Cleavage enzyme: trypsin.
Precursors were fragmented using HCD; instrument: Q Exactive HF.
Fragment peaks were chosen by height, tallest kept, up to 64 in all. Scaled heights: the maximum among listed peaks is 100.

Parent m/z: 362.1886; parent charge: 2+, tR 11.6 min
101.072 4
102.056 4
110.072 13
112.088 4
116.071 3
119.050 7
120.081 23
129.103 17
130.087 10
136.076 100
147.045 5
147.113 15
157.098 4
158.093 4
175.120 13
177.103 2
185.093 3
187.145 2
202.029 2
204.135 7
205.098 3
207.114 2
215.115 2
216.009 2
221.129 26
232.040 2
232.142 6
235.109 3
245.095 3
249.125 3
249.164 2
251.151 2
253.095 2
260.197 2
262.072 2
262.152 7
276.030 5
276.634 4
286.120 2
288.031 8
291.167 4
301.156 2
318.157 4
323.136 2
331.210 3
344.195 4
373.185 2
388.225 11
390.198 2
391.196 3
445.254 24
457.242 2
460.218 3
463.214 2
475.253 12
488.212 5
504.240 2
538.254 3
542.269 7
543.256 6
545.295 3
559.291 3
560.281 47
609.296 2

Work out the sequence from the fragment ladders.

Converting the precursor at m/z 362.1886 (2+) to neutral mass gives 722.363 Da.

y fragments, read from the C-terminus, starting with one water and one proton (19.018):
y1 147.113: +128.095 = K
y2 204.135: +57.022 = G
y3 291.167: +87.032 = S
y4 388.225: +97.058 = P
y5 475.253: +87.028 = S
What remains between the final y ion and the whole peptide (MH+)? 248.12 = perhaps F + T (order unknown)

Reading, N- to C-terminus: [248.12]SPSGK (unresolved stretches are given as masses).

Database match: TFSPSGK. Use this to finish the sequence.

TF accounts for the 248.12 gap (calc. 248.116).
Peptide mass: 722.360 Da (calculated).

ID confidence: very high
Peak assignments: 120.081: imm F, 129.103: y(1)-H2O, 130.087: y(1)-NH3, 147.113: y(1), 204.135: y(2), 221.129: a(2), 249.125: b(2), 291.167: y(3), 388.225: y(4), 457.242: y(5)-H2O, 475.253: y(5)